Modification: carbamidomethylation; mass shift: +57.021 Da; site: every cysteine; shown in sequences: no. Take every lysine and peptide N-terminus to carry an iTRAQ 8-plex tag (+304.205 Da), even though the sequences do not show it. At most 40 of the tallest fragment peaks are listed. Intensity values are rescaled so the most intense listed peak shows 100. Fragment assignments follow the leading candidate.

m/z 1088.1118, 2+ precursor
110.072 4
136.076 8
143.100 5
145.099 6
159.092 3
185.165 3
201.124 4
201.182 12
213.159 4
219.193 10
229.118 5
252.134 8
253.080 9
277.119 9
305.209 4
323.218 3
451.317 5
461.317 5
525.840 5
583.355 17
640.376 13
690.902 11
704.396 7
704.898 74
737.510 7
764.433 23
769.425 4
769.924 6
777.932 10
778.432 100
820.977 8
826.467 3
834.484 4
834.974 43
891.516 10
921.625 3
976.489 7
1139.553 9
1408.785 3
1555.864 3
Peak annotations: internal LV-CO = 185.165, internal VE-CO = 201.124, internal LV = 213.159, internal VE = 229.118, y2-H2O = 277.119, b6^2 = 640.376, b7^2 = 704.898, b1 = 737.510, b8-H2O^2 = 769.425, b8-NH3^2 = 769.924, b8^2 = 778.432, b9-NH3^2 = 826.467, b9^2 = 834.974, b10^2 = 891.516, b3 = 921.625, b7 = 1408.785, b8 = 1555.864
Best hit: KAIEDNEFILVEF (near certain, 99%)
Modifications: only the fixed ones; Calculated mass: 2174.2084 Da; Mass error: +0.3 ppm; Intensity explained: 61%; Cleavages seen: 7 of 12; Measured neutral mass: 2174.209 Da

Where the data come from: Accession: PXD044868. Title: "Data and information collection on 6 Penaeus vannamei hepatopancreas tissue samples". Species of origin: Penaeus vannamei. Protein cleavage by trypsin. The peptides were measured on Q Exactive HF.